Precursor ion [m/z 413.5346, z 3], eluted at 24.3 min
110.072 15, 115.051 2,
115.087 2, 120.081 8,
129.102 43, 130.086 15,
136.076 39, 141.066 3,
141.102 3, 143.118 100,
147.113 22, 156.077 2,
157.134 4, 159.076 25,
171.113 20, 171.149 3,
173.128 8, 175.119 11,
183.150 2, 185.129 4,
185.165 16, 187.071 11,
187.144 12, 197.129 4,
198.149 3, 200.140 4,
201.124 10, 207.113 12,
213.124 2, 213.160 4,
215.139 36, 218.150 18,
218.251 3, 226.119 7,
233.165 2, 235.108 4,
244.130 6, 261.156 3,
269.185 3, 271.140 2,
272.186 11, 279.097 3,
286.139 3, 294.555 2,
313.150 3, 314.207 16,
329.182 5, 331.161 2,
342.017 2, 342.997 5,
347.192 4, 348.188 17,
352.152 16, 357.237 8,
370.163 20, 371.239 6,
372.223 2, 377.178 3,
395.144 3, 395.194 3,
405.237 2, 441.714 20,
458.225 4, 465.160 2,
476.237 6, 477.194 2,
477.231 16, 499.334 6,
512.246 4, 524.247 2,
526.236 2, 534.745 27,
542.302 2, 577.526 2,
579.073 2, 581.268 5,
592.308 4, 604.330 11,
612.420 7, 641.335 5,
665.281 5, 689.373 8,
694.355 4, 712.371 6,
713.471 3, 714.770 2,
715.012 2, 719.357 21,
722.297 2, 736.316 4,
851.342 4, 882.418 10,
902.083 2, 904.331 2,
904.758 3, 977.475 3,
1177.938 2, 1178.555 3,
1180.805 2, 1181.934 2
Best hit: GLDAYDKEEAK (confident, 99%)
PTMs: none
Formula: C53H83N13O21
Monoisotopic mass: 1237.5826 Da
Mass error: -0.5 ppm
Explained intensity: 54%
Protein match: Phosphoglycerate mutase family (A0A0F7ST92)
Residues: 79-89
Species: Phaffia rhodozyma
Neutral mass: 1237.582 Da
Order not fixed by the main ion series: G1-L2
Fragment assignments:
129.102 → y1-H2O
130.086 → y1-NH3
136.076 → Imm-Y
143.118 → a2
147.113 → y1
159.076 → internal-DA-CO
171.113 → b2
187.071 → internal-DA
200.140 → y2-H2O
201.124 → y2-NH3
207.113 → internal-AY-CO
218.150 → y2
235.108 → internal-AY
244.130 → internal-DK
279.097 → internal-YD
286.139 → b3
329.182 → y3-H2O
347.192 → y3
441.714 → y7^2
458.225 → y4-H2O
465.160 → internal-DAYD
476.237 → y4
477.231 → y8^2
526.236 → y9-NH3^2
534.745 → y9^2
604.330 → y5
719.357 → y6
882.418 → y7

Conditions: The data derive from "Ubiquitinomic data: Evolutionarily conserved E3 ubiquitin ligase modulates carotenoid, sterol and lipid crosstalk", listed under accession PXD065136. The sample is from Phaffia rhodozyma. Experimental condition: strain: CBS 6938; material: cells; time: 12 h culture; extract: K-ε-GG ubiquitin remnant peptide enrichment. Digestion enzyme: trypsin. Which instrument and fragmentation? Q Exactive HF-X and HCD.